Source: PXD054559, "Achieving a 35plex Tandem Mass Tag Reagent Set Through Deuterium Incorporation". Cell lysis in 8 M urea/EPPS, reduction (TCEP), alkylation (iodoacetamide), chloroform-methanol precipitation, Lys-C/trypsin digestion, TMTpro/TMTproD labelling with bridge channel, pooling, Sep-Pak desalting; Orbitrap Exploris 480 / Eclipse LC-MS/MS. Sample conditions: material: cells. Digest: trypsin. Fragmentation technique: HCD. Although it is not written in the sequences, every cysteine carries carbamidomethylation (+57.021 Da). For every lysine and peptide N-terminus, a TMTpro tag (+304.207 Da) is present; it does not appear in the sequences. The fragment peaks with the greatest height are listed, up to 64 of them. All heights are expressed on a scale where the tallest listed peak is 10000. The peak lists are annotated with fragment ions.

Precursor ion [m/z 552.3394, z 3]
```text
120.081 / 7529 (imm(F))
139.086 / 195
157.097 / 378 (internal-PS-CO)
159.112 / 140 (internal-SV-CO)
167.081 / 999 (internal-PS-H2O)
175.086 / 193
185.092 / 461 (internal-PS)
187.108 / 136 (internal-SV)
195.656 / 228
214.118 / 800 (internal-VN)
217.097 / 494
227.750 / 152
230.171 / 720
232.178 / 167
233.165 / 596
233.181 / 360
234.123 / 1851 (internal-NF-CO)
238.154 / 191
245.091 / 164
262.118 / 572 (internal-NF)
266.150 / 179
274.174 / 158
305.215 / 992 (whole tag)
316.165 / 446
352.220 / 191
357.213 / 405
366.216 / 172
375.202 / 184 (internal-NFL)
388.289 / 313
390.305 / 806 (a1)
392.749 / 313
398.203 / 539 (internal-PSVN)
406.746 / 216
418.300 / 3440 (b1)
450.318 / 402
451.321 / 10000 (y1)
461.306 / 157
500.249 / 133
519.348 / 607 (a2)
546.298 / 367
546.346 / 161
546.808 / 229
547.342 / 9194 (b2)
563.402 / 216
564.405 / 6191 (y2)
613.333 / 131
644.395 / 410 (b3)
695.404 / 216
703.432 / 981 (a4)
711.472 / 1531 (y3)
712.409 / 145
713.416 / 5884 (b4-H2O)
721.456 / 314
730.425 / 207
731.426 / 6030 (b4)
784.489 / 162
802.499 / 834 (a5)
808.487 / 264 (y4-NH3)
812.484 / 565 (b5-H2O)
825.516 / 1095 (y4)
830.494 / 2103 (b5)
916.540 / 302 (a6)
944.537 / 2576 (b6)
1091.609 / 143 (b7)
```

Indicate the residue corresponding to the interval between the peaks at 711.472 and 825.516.
Measured gap 114.044 versus residue mass 114.043: a match to asparagine (N).

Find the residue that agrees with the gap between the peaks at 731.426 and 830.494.
Measured gap 99.068 versus residue mass 99.068: a match to valine (V).

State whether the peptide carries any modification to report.
No, there is none to report.

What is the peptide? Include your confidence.
IEPSVNFLK (prob. 99%)

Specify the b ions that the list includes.
b1, b2, b3, b4, b5, b6 and b7.

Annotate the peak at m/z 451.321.
At m/z 451.321 the ion is y1, which denotes the last residue (K), charge 1+.